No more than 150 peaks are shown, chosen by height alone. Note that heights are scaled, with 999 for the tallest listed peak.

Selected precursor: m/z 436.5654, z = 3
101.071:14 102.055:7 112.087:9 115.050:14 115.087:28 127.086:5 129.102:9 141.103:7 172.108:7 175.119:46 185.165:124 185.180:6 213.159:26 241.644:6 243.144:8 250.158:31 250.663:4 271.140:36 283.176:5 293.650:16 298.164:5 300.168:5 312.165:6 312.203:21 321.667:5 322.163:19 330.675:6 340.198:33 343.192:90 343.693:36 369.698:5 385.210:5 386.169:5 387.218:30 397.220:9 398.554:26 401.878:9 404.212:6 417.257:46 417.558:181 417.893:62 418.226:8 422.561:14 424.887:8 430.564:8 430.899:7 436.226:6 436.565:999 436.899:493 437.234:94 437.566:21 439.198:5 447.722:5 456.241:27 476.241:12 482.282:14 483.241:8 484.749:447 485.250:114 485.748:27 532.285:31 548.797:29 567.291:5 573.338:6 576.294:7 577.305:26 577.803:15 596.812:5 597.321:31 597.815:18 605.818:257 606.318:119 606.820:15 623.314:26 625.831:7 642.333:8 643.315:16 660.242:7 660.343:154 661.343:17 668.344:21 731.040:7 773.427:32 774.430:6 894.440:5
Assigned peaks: 102.055 Imm-E, 112.087 Imm-R-NH3, 172.108 y3^2, 175.119 y1, 241.644 y4-NH3^2, 250.158 y4^2, 300.168 int. K(gg)G, 312.165 b5^2, 312.203 a2, 340.198 b2, 343.192 y6^2, 343.693 y6^2 isotope, 397.220 b3, 404.212 y10^3, 430.564 precursor-H2O^3, 430.899 precursor-H2O^3 isotope, 436.565 precursor^3, 436.899 precursor^3 isotope, 437.234 precursor^3 2nd isotope, 437.566 precursor^3 3rd isotope, 447.722 y8-NH3^2, 456.241 y8^2, 476.241 y9-NH3^2, 482.282 y4-NH3, 483.241 b8^2, 484.749 y9^2, 485.250 y9^2 isotope, 485.748 y9^2 2nd isotope, 567.291 b10^2, 596.812 y10-H2O^2, 605.818 y10^2, 606.318 y10^2 isotope, 606.820 y10^2 2nd isotope, 623.314 b5, 668.344 y6-NH3, 894.440 y8-NH3
Assignment: PK(gg)GPEGERPAR (prob. 99%)
Modifications: a diglycine remnant of ubiquitin on K2; Elemental formula: C54H90N20O18; Share of listed intensity explained: 72%; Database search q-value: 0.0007; Residues whose order the peaks leave open: P4-E5, G6-E7, P9-A10

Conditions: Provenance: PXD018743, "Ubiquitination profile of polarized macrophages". The specimen is from Mus musculus. Conditions of this sample: material: macrophages; treatment: interleukin-4; extract: K-ε-GG ubiquitin remnant peptide enrichment. Peptides were generated by digestion with trypsin. Mass spectrometer Q Exactive, fragmentation HCD.